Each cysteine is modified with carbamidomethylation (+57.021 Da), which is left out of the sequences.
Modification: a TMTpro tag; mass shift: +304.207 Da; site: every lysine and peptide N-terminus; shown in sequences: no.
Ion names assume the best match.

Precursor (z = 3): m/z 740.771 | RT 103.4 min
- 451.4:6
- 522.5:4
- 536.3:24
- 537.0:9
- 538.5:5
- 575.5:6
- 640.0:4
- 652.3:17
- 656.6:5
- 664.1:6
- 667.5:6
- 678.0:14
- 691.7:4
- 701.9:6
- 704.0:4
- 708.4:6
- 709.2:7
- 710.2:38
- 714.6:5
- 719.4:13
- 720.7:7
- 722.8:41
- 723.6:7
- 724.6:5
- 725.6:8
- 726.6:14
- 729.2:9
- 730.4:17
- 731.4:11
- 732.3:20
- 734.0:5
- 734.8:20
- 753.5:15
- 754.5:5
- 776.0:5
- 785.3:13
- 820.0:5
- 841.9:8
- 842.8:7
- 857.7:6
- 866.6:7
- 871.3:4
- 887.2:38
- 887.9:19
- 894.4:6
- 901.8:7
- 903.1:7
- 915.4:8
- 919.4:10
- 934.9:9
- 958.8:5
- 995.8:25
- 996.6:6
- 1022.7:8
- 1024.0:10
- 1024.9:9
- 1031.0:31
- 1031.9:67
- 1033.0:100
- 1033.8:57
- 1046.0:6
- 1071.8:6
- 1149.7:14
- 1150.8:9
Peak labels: y1 +K at 451.4, y2 +S at 538.5, y3 +N at 652.3, y4 +T at 753.5, y5 +L at 866.6, y7 +PW at 1149.7, y7^2 at 575.5, y9^2 +GK at 820.0, y10^2 +Y at 901.8, b4 at 1071.8, b4^2 at 536.3, b6^2 +PW at 678.0, b8^2 +LT at 785.3, b9^2 +N at 841.9, y4 iso1 at 754.5, y7 iso1 at 1150.8
Best match: NYGKPWLTNSK
Estimated confidence: 0.99
Other candidates: none found
Elemental formula: C84[13C]21H165N19[15N]6O26
Theoretical neutral mass: 2219.2884 Da
Matched intensity: 18%
Backbone bonds with an ion: 8 of 10
From protein: Isoform 2 of Dystonin (DST, Q03001-8)
Location: 5014-5024
Observed mass: 2219.291 Da
Residues whose order the peaks leave open: G3-K4, P5-W6

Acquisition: Taxonomy: Homo sapiens. Sample conditions: strain: HEK293A; material: cells; extract: streptavidin pulldown of biotinylated proteins; multiplexed conditions: Galphaq(Q209L)-TurboID, Galphaq(wild type)-TurboID, TurboID-CaaX control. The digest was prepared with trypsin. Peptides were fragmented with CID and the spectra were recorded on Orbitrap Fusion. Fragment m/z values are accurate only to about 0.5.